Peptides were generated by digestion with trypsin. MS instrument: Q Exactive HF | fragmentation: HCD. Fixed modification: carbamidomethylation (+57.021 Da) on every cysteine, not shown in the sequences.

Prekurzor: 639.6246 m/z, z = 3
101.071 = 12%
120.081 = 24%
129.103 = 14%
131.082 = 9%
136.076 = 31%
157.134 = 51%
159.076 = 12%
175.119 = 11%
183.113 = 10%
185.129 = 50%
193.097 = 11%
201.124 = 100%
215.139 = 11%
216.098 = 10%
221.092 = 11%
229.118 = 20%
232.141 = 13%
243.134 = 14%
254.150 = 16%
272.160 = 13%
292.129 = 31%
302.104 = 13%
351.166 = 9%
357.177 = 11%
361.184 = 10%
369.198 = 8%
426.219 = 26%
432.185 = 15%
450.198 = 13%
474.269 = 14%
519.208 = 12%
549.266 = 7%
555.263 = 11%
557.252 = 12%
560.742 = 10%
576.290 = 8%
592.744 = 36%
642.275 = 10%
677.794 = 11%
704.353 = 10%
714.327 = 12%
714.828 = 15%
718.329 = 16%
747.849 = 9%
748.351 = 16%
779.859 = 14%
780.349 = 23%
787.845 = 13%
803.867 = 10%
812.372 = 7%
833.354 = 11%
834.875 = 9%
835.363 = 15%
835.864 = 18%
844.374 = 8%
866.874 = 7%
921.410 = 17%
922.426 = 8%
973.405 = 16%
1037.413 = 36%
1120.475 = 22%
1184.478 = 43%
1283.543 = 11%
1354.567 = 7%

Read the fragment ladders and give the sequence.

Neutral precursor mass: 1915.852 Da, from m/z 639.6246 at charge 3+.

In the y series, reading runs from the C-terminus and begins at water plus a proton (19.018):
y1 175.119: +156.101 = R
y2 232.141: +57.022 = G
y3 369.198: +137.057 = H
y4 426.219: +57.021 = G
y5 555.263: +129.044 = E
y6 718.329: +163.066 = Y
y7 833.354: +115.025 = D
y9 1037.413: +204.059 = a gap that may be G + M(+15.99) (this step gives no order)
y10 1184.478: +147.065 = F
y11 1283.543: +99.065 = V
y12 1354.567: +71.024 = A
Gap from the last y ion to MH+: 562.29 = a gap, not read here

b-ion ladder, read starting at the N-terminus, from a single proton (1.007):
b2 185.129: +184.122 = a gap that may be A + L/I (this step gives no order)
b3 272.160: +87.031 = S

Across the two ladders, b 272.160 to the complement of y 1354.567: 291.14 = a gap that may be K + Y, or Q + Y (this step gives no order)

Sequence with mass gaps: [184.122 Da]S[291.14 Da]AVF[204.059 Da]DYEGHGR.

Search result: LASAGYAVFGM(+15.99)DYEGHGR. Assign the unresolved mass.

184.122 = LA (calculated 184.121)
291.14 = AGY (calculated 291.122)
204.059 = GM(+15.99) (calculated 204.057)
Calculated mass 1915.852 Da; observed 1915.852 Da.

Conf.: 0.99
Labelled peaks: 120.081 F immonium, 131.082 internal AS-CO, 136.076 Y immonium, 157.134 a2, 159.076 internal AS, 175.119 y1, 185.129 b2, 193.097 internal GY-CO, 216.098 internal SAG, 221.092 internal GY, 232.141 y2, 254.150 b3-H2O, 272.160 b3, 292.129 internal AGY, 369.198 y3, 426.219 y4, 519.208 y9^2, 555.263 y5, 560.742 y10-CH4SO^2, 592.744 y10^2, 642.275 y11^2, 677.794 y12^2, 718.329 y6, 787.845 y14^2, 833.354 y7, 834.875 y16-CH4SO^2, 866.874 y16^2, 973.405 y9-CH4SO, 1037.413 y9, 1120.475 y10-CH4SO, 1184.478 y10, 1283.543 y11, 1354.567 y12
Another precursor seems to contribute: DLQMM(+15.99)EFGDKTEIGER, 3+, precursor 638.96. Ions: 229.118 b2, 357.177 b3, 361.184 y3, 474.269 y4, 704.353 y6